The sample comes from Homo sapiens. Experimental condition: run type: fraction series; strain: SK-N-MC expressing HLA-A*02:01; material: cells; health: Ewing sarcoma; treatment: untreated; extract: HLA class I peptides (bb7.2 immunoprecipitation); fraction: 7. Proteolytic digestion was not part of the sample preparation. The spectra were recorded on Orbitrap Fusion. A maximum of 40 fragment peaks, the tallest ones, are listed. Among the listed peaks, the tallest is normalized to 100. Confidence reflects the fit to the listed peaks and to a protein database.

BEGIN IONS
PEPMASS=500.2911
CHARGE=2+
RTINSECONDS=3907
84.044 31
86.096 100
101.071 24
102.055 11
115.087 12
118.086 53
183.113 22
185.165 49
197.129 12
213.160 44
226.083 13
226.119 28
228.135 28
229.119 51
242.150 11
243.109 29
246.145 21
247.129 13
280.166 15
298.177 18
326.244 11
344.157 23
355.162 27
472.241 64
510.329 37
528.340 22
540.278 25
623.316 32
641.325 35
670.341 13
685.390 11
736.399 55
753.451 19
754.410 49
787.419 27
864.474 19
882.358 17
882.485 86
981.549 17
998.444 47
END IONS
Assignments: 118.086 [y1 +V] | 247.129 [y2 +E] | 472.241 [y4 +PQ] | 787.419 [y7 +ITT] | 213.160 [b2 +VI] | 326.244 [b3 +I] | 528.340 [b5 +TT] | 753.451 [b7 +PQ] | 229.119 [y2-H2O] | 510.329 [b5-H2O] | 185.165 [a2] | 226.119 [int. PQ] | 355.162 [int. PQE] | 84.044 [imm E-H2O] | 86.096 [imm L/I] | 101.071 [imm Q] | 102.055 [imm E]
Best candidate: VIITTPQEV
Certainty: secure
Chemical formula: C45H78N10O15
Calculated mass: 998.5648 Da
Explained intensity: 50%
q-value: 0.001
Protein match: Cytosolic Fe-S cluster assembly factor NUBP1 (NUBP1, P53384)
Position in protein: 196-204
Species: Homo sapiens
Observed mass: 998.568 Da
Order taken from the database: V1-I2, P6-Q7
Looks chimeric with: NQTPVTLQV, 2+, precursor 500.28. Ions: 243.109 [b2] | 246.145 [y2] | 344.157 [b3] | 540.278 [b5] | 641.325 [b6] | 754.410 [b7]